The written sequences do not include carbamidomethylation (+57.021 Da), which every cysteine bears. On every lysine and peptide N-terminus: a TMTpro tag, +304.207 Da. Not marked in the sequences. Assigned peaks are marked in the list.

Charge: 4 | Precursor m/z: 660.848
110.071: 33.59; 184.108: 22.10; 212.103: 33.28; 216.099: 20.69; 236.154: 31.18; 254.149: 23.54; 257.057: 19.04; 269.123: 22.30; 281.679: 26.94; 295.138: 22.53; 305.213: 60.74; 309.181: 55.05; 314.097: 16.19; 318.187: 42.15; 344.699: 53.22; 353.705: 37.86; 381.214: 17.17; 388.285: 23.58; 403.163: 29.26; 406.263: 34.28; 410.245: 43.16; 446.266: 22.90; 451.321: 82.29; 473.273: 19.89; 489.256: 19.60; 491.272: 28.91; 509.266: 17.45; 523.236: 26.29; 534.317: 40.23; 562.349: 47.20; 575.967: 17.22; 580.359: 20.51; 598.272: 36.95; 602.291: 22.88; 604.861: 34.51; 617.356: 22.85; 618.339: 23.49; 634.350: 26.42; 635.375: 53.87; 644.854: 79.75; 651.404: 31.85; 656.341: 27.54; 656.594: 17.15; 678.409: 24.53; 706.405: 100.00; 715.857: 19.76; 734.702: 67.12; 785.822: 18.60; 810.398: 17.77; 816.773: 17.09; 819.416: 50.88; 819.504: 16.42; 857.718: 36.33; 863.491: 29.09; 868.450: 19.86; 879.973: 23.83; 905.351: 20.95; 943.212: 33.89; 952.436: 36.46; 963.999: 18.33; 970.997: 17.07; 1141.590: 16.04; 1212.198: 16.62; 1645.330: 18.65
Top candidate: no confident match
Observed mass: 2639.363 Da

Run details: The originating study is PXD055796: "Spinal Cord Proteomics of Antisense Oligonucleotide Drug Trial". Species sampled: Homo sapiens. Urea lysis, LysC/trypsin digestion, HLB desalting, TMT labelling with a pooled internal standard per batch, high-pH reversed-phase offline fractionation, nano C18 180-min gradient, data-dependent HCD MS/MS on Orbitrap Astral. The sample: run type: fraction series; material: spinal cord tissue; extract: high-pH reversed-phase peptide fraction; fraction: 55. Enzyme used for proteolysis: trypsin. Which instrument and fragmentation? Orbitrap Astral and HCD.